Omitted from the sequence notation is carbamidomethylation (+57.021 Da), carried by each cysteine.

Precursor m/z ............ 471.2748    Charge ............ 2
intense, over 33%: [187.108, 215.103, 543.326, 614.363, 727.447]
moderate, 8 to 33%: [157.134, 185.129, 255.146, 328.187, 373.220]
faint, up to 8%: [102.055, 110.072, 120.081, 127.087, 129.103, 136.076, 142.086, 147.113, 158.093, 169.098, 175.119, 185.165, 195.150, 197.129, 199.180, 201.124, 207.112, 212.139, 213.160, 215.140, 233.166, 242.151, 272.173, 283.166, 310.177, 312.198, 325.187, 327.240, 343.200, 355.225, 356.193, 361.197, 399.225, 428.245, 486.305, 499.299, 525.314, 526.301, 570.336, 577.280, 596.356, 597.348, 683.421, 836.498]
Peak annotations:
157.134: internal LA-CO
158.093: y1-NH3
175.119: y1
185.129: internal LA
185.165: internal VL-CO
187.108: a2
197.129: internal LT-H2O
213.160: internal VL
215.103: b2
215.140: internal LT
242.151: internal LAG
255.146: y2-NH3
272.173: y2
310.177: b3-H2O
328.187: b3
343.200: internal AGLT
355.225: y7-H2O^2+
356.193: y3-NH3
373.220: y3
399.225: b4
486.305: y4
525.314: y5-H2O
526.301: y5-NH3
543.326: y5
596.356: y6-H2O
614.363: y6
727.447: y7
Call: DVLAGLTPR
How sure: firm
Modified residues: none
Elemental formula: C41H72N12O13
Theoretical neutral mass: 940.5342 Da
Precursor error: +0.9 ppm
Share of listed intensity explained: 90%
Organism: Vibrio cholerae
Order not fixed by the main ion series: D1-V2

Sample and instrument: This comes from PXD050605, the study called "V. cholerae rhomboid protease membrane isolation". This sample is of Vibrio cholerae O1 biovar El Tor str. N16961 origin. For digestion, trypsin was used. Recorded on Orbitrap Fusion Lumos.